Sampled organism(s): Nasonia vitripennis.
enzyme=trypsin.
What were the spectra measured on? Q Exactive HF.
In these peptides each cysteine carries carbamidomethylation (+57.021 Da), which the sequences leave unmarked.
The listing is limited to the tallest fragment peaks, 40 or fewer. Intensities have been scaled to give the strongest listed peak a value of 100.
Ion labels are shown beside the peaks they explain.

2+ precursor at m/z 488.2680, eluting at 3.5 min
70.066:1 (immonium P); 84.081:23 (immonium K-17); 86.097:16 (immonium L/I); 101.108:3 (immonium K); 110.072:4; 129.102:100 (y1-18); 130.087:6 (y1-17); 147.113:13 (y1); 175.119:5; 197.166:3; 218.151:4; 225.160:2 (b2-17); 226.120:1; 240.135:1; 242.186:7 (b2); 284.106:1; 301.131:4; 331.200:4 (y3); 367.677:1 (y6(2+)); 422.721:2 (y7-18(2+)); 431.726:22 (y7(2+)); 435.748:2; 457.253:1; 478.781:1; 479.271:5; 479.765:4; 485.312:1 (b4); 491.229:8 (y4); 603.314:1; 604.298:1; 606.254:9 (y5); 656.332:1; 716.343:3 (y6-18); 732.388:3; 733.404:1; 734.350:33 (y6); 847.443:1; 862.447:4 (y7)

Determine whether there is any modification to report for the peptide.
No modifications to list.

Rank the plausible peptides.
{"IKKDCPSK": "high, 99%"}

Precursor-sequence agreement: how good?
The m/z should be 488.2682 in theory, so the error is -0.5 ppm.

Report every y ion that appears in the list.
y1, y3, y4, y5, y6 and y7.